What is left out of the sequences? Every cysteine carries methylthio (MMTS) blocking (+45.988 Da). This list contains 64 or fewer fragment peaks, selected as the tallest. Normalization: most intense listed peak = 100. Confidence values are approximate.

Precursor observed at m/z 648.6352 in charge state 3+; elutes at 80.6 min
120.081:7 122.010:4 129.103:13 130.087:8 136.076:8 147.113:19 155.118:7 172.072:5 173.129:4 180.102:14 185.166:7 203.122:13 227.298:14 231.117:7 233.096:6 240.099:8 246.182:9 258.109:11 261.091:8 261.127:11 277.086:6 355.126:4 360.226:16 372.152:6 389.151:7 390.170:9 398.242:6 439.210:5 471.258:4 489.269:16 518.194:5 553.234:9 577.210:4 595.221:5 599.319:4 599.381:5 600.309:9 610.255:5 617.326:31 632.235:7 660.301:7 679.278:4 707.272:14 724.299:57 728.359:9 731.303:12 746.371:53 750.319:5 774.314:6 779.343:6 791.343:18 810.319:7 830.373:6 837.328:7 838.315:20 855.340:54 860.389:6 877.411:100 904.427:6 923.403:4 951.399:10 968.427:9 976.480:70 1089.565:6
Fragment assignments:
| m/z | ion |
|---|---|
| 147.113 | y1 +K |
| 246.182 | y2 +V |
| 360.226 | y3 +N |
| 489.269 | y4 +E |
| 617.326 | y5 +Q |
| 746.371 | y6 +E |
| 877.411 | y7 +M |
| 439.210 | y7^2+ |
| 976.480 | y8 +V |
| 1089.565 | y9 +L |
| 261.127 | b2 +LM(ox) |
| 390.170 | b3 +E |
| 553.234 | b4 +Y |
| 610.255 | b5 +G |
| 724.299 | b6 +N |
| 855.340 | b7 +M |
| 968.427 | b8 +L |
| 129.103 | y1-H2O |
| 130.087 | y1-NH3 |
| 471.258 | y4-H2O |
| 599.319 | y5-H2O |
| 728.359 | y6-H2O |
| 860.389 | y7-NH3 |
| 660.301 | b6-CH4SO |
| 707.272 | b6-NH3 |
| 791.343 | b7-CH4SO |
| 837.328 | b7-H2O |
| 838.315 | b7-NH3 |
| 904.427 | b8-CH4SO |
| 951.399 | b8-NH3 |
| 172.072 | int(GN) |
| 203.122 | int(VM-CO) |
| 231.117 | int(VM) |
| 233.096 | int(ME-CO) |
| 240.099 | int(EQ-H2O) |
| 258.109 | int(EQ) |
| 261.091 | int(ME) |
| 277.086 | int(M(ox)E) |
| 372.152 | int(QEN) |
| 389.151 | int(MEQ) |
| 518.194 | int(MEQE) |
| 136.076 | imm(Y) |
Putative peptide: LM(ox)EYGNMLVMEQENVK, 0.99
PTMs: oxidation on M2 | Elemental formula: C82H134N20O28S3 | Explained intensity: 82% | Backbone bonds with an ion: 14 of 15 | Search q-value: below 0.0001 | Order not shown by the fragments: L1-M2

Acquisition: The sample comes from Arabidopsis thaliana. Conditions of this sample: strain: Col-0; material: seedlings, 7-day-old; extract: streptavidin pull-down of biotinylated proteins, on-bead trypsin digest. Protein digestion was performed with trypsin. The measurements used Orbitrap Exploris 480 as the mass spectrometer and HCD for fragmentation.